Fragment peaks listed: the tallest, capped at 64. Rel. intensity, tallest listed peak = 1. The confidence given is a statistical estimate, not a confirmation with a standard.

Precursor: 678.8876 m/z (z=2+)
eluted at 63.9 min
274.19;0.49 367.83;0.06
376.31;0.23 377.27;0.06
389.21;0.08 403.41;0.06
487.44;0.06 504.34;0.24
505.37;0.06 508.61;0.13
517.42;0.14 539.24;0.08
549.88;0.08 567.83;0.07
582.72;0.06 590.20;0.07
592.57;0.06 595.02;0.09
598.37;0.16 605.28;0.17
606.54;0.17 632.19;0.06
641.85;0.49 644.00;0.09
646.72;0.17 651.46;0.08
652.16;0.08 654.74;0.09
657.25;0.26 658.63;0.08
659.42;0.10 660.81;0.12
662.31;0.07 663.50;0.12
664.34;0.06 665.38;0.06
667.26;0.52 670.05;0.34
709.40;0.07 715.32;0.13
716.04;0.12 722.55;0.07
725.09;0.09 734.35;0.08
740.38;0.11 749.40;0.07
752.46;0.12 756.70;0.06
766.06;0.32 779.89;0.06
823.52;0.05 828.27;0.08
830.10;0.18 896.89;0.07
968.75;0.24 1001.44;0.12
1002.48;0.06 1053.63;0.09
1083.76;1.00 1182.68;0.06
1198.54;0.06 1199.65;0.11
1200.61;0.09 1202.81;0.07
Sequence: [TMT6plex]-GSGPIVLDDVR
Chance of being right: 0.99
Also possible: none
Theoretical neutral mass: 1355.7612 Da | Cleavages seen: 5 of 10 | From protein: Scavenger receptor cysteine-rich domain-containing protein DMBT1 (DMBT1, Q9UGM3) | Species: Homo sapiens | Observed mass: 1355.761 Da
Ion assignments:
274.19,y2
389.21,y3
504.34,y4
740.38,b6
968.75,b8
1083.76,b9
1182.68,b10
487.44,y4-NH3
1053.63,y10-NH3
722.55,b6-H2O
403.41,a3
670.05,p-H2O^2
505.37,y4 13C

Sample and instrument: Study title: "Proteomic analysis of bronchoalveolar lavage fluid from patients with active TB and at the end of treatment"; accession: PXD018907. The specimen is from Homo sapiens. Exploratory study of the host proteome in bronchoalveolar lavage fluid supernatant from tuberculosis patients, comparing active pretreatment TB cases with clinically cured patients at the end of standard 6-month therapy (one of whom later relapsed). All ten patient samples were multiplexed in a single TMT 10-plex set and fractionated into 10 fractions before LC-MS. Digestion of the proteins employed trypsin. The peptide ions were fragmented by CID; the mass spectrometer was Orbitrap Fusion Lumos. Fragments were measured at unit resolution, so match them within 0.5 m/z.